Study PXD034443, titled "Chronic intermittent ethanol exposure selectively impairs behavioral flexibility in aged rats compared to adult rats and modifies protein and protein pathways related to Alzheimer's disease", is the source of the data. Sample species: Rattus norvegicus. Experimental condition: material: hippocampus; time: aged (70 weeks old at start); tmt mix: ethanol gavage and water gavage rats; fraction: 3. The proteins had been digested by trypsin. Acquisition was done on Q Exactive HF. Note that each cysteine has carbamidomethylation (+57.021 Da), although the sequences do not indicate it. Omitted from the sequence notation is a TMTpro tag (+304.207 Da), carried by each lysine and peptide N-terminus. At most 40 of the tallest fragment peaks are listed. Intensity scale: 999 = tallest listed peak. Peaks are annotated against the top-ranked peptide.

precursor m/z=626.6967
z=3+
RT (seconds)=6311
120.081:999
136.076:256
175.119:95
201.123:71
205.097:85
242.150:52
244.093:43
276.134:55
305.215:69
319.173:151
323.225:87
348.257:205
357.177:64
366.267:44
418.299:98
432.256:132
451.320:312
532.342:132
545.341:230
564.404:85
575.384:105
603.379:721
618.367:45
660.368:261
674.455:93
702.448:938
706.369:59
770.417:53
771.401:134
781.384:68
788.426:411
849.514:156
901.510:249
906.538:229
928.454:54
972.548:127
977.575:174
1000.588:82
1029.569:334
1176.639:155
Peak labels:
y1 175.119
y3 319.173
y4 432.256
y5 545.341
y6 660.368
y7 788.426
y8 901.510
y9 972.548
y10 1029.569
y11 1176.639
b1 418.299
b3 532.342
b4 603.379
b5 702.448
b6 849.514
b7 906.538
b8 977.575
y7-H2O 770.417
y7-NH3 771.401
a4 575.384
a5 674.455
internal FG 205.097
internal LQ 242.150
internal QD 244.093
internal FGA 276.134
internal LQD 357.177
imm. F 120.081
tag ion 305.215
Proposed sequence: LGGAVFGALQDILGSR
Confidence: high, 99%
Modified residues: only the fixed ones | Chemical formula: C78[13C]7H141N21[15N]2O24 | Calculated mass: 1877.0695 Da | Matched intensity: 82% | Bonds covered: 13 of 15 | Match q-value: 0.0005 | From protein: Actin related protein 10 (Actr10, A0A8I6A8R4) | Location: 418-433 | Protein's organism: Rattus norvegicus | Observed mass: 1877.068 Da